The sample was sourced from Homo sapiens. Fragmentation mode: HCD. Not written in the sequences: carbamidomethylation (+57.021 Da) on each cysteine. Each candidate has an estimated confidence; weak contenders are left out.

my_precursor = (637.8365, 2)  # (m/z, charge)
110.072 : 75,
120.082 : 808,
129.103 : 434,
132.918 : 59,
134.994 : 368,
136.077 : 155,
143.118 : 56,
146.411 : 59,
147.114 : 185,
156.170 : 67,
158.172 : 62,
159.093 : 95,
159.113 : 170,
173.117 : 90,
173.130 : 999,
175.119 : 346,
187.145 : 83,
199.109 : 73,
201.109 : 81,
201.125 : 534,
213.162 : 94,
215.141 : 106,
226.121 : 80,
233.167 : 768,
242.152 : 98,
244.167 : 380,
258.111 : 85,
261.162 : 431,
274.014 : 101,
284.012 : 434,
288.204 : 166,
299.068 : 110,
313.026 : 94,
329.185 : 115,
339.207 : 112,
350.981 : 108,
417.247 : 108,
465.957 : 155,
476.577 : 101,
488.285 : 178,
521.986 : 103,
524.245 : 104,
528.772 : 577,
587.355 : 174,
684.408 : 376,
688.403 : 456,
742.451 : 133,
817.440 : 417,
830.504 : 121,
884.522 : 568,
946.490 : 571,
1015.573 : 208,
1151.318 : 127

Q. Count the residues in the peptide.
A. Peptide length = 11 residues.

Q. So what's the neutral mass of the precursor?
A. Result 1273.658 Da; calc: (m/z − 1.00728) × 2.

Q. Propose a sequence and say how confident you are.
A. SIQEETVAELR, probability 0.99

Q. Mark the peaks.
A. 173.130 (a2) | 528.772 (y9-H2O²⁺) | 946.490 (y8) | 201.125 (b2) | 688.403 (y6) | 817.440 (y7) | 175.119 (y1) | 488.285 (y4) | 587.355 (y5) | 288.204 (y2) | 329.185 (b3) | 417.247 (y3)

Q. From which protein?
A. Proteasome activator complex subunit 3 (PSME3, P61289), residues 156 to 166.

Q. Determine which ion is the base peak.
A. The identity of the m/z 173.130 peak is a2: the first 2 residues (SI), charge 1+, minus CO.

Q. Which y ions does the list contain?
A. y1, y2, y3, y4, y5, y6, y7 and y8.